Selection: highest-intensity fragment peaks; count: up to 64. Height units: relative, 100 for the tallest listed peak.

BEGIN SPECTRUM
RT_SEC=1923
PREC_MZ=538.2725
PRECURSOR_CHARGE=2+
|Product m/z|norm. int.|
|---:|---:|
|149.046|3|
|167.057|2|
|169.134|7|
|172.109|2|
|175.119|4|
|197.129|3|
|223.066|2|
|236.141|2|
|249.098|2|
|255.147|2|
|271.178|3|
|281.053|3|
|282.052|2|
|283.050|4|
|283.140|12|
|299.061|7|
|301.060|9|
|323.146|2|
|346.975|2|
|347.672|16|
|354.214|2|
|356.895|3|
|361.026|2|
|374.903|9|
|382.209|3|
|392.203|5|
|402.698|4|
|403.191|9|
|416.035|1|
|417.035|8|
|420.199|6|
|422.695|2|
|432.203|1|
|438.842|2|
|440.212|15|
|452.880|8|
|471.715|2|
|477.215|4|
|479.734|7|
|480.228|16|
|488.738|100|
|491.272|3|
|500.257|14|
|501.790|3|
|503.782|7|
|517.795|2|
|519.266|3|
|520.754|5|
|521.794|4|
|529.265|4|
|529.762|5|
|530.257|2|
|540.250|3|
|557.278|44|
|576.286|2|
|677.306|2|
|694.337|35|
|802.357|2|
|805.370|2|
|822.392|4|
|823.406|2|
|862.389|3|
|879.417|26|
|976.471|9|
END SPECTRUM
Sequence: VPGQHGPNNR
Match probability: 0.99
Next best: none
Modifications: none; Chemical formula: C44H70N18O14; Intensity explained: 74%; Bonds covered: 7 of 9; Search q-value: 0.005; Protein match: Small ribosomal subunit protein uS4 (rpsD, Q04MZ3); Protein positions: 32-41; Organism: Streptococcus pneumoniae
Labelled peaks: 169.13: a2; 175.12: y1; 197.13: b2; 236.14: b3-H2O; 283.14: internal PGQ; 323.15: internal GQH; 347.67: y6++; 354.21: a4; 382.21: b4; 403.19: y7-NH3++; 420.20: internal PGQH; 440.21: y8++; 480.23: y9-NH3++; 488.74: y9++; 491.27: a5; 500.26: y4; 519.27: b5; 529.27: p-H2O++; 529.76: p-NH3++; 540.25: y5-NH3; 557.28: y5; 576.29: b6; 677.31: y6-NH3; 694.34: y6; 805.37: y7-NH3; 822.39: y7; 862.39: y8-NH3; 879.42: y8; 976.47: y9

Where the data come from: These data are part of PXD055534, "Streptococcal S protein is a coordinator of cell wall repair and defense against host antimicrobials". organism=Streptococcus pneumoniae D39. Conditions of this sample: strain: D39; material: cell lysate; medium: C+Y medium; time: exponential phase (OD600 0.2); extract: GFP-Trap pull-down. enzyme=trypsin. Spectrometer: Orbitrap Exploris 480.